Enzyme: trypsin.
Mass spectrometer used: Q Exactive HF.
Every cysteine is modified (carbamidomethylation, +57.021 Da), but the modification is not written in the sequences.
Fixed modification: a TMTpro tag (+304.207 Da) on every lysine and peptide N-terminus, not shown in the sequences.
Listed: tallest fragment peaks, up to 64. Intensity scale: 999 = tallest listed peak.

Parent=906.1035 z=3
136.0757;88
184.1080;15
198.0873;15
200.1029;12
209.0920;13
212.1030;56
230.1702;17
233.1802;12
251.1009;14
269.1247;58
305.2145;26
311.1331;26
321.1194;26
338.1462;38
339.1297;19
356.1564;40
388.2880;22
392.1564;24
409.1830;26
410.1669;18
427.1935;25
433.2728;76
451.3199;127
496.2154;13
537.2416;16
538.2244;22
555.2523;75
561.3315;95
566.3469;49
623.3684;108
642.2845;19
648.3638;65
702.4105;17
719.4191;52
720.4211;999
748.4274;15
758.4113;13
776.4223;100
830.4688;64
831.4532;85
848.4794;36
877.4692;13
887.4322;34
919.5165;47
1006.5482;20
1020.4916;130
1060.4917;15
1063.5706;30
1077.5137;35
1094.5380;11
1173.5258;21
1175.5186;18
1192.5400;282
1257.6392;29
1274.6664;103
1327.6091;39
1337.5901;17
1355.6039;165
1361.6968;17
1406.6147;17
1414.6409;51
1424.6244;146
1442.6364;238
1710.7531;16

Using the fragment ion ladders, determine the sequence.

The neutral mass calculated from the precursor m/z 906.1035 and charge 3+ is 2715.289 Da.

y series, reading in from the C-terminus, initial value water plus a proton (19.018):
y1 451.3199: +432.3021 = K(+304.21)
y2 566.3469: +115.0270 = D
y3 623.3684: +57.0215 = G
y4 720.4211: +97.0527 = P
y5 848.4794: +128.0583 = Q
y6 919.5165: +71.0371 = A
y7 1006.5482: +87.0317 = S
y8 1063.5706: +57.0224 = G
y10 1274.6664: +211.0958 = a mass that would fit N + P
y11 1361.6968: +87.0304 = S
Remaining mass between the last y ion and MH+: 1354.60 = an unread stretch

The b series goes from the N-terminus, and its starting value is a proton (1.007):
b1 433.2728: +432.2655 = Q with the terminal +304.21
b2 561.3315: +128.0587 = Q
b3 648.3638: +87.0323 = S
b4 776.4223: +128.0585 = Q
b6 1020.4916: +244.0693 = a mass that would fit D + E, or M(+15.99) + P
b7 1077.5137: +57.0221 = G
b8 1192.5400: +115.0263 = D
b9 1355.6039: +163.0639 = Y
b10 1442.6364: +87.0325 = S
b? 1710.7531: +268.1167 = a mass that would fit H + M

Putting the steps together: QQSQ[gap 244.0693]GDYS[gap 211.0958]GSAQPGDK. This is not a full sequence.

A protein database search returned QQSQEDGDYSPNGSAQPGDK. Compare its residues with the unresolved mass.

Gap 244.0693 -> ED (244.070)
Gap 211.0958 -> PN (211.096)
Total: 2715.287 Da calculated, 2715.289 Da from the precursor.

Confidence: 0.99
Peak identities: 136.0757 is imm Y; 184.1080 is internal PN-CO; 200.1029 is internal AQ; 212.1030 is internal PN; 251.1009 is internal YS; 269.1247 is internal PNG; 305.2145 is intact tag; 356.1564 is internal SPNG; 427.1935 is internal PNGSA; 433.2728 is b1; 451.3199 is y1; 555.2523 is internal PNGSAQ; 561.3315 is b2; 566.3469 is y2; 623.3684 is y3; 648.3638 is b3; 702.4105 is y4-H2O; 720.4211 is y4; 748.4274 is a4; 758.4113 is b4-H2O; 776.4223 is b4; 830.4688 is y5-H2O; 831.4532 is y5-NH3; 848.4794 is y5; 919.5165 is y6; 1006.5482 is y7; 1020.4916 is b6; 1060.4917 is b7-NH3; 1063.5706 is y8; 1077.5137 is b7; 1175.5186 is b8-NH3; 1192.5400 is b8; 1257.6392 is y10-NH3; 1274.6664 is y10; 1327.6091 is a9; 1337.5901 is b9-H2O; 1355.6039 is b9; 1361.6968 is y11; 1414.6409 is a10; 1424.6244 is b10-H2O; 1442.6364 is b10; 1710.7531 is b13